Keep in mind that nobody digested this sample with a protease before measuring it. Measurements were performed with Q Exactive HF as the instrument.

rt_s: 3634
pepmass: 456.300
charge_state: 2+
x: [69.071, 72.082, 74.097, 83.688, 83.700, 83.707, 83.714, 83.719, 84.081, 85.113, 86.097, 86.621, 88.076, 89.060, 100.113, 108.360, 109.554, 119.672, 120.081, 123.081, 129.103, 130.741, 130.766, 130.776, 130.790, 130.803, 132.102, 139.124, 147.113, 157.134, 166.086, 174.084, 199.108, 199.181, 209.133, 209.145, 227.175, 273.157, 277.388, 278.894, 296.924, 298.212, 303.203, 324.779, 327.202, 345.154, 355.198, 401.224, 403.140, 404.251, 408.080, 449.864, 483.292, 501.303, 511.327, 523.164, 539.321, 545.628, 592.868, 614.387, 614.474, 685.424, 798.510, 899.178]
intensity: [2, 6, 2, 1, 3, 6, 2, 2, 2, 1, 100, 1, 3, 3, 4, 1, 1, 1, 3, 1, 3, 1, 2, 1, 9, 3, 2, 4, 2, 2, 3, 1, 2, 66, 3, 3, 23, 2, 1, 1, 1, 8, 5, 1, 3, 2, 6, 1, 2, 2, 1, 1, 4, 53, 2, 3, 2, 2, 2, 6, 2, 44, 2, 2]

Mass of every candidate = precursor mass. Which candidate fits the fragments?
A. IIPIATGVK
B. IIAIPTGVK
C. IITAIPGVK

Which one? B, IIAIPTGVK.

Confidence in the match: firm, 99%
Peak assignments: y1 at 147.113 | y3 at 303.203 | y4 at 404.251 | y5 at 501.303 | y6 at 614.387 | y7 at 685.424 | y8 at 798.510 | b2 at 227.175 | b3 at 298.212 | y1-H2O at 129.103 | y5-H2O at 483.292 | a2 at 199.181 | internal PT at 199.108 | internal PTGV at 355.198 | V immonium at 72.082 | K-NH3 immonium at 84.081 | L/I immonium at 86.097